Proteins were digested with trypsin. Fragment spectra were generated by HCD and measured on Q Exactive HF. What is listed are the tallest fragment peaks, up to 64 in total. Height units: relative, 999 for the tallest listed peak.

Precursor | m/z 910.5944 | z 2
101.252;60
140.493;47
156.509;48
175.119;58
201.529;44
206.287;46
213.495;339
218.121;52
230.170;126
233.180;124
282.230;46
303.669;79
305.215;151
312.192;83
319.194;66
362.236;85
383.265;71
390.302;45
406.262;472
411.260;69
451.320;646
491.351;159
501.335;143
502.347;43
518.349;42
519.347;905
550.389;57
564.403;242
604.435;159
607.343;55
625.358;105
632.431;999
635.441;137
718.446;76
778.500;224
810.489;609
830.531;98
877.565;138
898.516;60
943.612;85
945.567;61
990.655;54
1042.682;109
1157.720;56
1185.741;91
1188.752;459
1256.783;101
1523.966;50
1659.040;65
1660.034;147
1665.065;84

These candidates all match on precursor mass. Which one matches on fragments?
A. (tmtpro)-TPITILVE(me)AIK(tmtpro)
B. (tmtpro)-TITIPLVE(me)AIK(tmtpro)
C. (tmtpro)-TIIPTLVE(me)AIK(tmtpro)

Answer: C ((tmtpro)-TIIPTLVE(me)AIK(tmtpro)). Counting the matched b and y ions gives 12 for A, 13 for B and 15 for C.

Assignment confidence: 90%
Ion assignments: whole tag (305.215), internal IPT (312.192), b1 (406.262), internal PTLV (411.260), y1 (451.320), a2 (491.351), b2-H2O (501.335), b2 (519.347), y2 (564.403), a3 (604.435), internal PTLVE(me)A (625.358), b3 (632.431), y3 (635.441), y4 (778.500), b5 (830.531), y5 (877.565), b6 (943.612), y6 (990.655), b7 (1042.682), b8 (1185.741), y8 (1188.752), b9 (1256.783)